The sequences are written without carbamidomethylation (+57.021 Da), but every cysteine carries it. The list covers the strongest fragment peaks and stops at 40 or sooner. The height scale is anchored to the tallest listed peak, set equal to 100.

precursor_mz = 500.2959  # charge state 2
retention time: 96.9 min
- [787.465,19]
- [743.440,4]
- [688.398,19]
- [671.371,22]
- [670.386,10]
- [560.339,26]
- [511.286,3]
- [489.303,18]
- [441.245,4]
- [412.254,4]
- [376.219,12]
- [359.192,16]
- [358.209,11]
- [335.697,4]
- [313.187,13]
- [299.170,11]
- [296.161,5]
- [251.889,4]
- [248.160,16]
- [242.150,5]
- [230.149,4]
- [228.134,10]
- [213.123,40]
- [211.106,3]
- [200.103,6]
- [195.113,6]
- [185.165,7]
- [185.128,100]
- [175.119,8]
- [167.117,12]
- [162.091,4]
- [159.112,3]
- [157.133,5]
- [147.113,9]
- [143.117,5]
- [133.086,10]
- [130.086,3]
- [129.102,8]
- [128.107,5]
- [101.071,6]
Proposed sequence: (ac)-GLVQALQTK
ID confidence: 99%
Mods: acetylation on the N-terminus
Elemental formula: C44H78N12O14
Precursor mass error: +1.2 ppm
Intensity explained: 85%
Protein: Fatty acid synthase (FASN, P49327)
Protein positions: 1143-1151
Species: Homo sapiens
Precursor neutral mass: 998.577 Da
Order taken from the database: G1-L2
Fragment ions:
101.07	Q immonium
129.10	y1-H2O
130.09	y1-NH3
147.11	y1
185.13	a2
195.11	b2-H2O
200.10	internal QA
213.12	b2
228.13	internal VQ
230.15	y2-H2O
242.15	internal LQ
248.16	y2
299.17	internal VQA
313.19	internal QAL
335.70	y6-H2O++
358.21	y3-H2O
359.19	y3-NH3
376.22	y3
412.25	internal LVQA
441.25	internal QALQ
489.30	y4
511.29	b5
560.34	y5
670.39	y6-H2O
671.37	y6-NH3
688.40	y6
787.47	y7

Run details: The specimen is from Homo sapiens. Protease for the digest: trypsin. Fragmentation technique: HCD.